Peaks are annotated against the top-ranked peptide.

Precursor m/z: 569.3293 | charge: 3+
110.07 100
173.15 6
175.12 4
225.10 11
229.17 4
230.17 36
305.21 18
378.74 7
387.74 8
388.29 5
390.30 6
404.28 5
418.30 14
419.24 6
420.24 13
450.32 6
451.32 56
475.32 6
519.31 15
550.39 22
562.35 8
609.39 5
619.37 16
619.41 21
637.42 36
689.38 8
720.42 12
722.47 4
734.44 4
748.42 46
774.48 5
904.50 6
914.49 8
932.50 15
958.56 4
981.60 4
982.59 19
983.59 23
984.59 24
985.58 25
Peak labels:
451.32	y(1)
550.39	y(2)
637.42	y(3)
774.48	y(4)
387.74	y(4) 2+
958.56	y(6)
418.30	b(1)
475.32	b(2)
562.35	b(3)
619.37	b(4)
748.42	b(5)
932.50	b(7)
619.41	y(3)-H2O
378.74	y(4)-H2O 2+
914.49	b(7)-H2O
390.30	a(1)
720.42	a(5)
904.50	a(7)
225.10	int(SH)
110.07	immonium H
305.21	whole tag
Top candidate: (tmtpro)-LGSGEPSHSVK(tmtpro)
Chance of being right: 99%
Alternatives: n/a
Calculated monoisotopic mass: 1704.9656 Da
Explained intensity: 66%
Bond coverage: 9 of 10
From protein: Arginyl-tRNA--protein transferase 1 (ATE1, O95260)
Residues: 177-187
Stretches of unproven order: P6-S7

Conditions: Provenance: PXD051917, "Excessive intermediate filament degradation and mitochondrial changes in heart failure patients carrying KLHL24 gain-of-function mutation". Taxonomy: Homo sapiens. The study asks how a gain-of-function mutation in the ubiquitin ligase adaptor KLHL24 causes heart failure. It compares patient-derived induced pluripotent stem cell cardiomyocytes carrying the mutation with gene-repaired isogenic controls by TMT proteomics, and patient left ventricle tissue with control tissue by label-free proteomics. The protein sample was treated with trypsin for digestion. Fragmentation was carried out by HCD, with Orbitrap Exploris 480 as the instrument.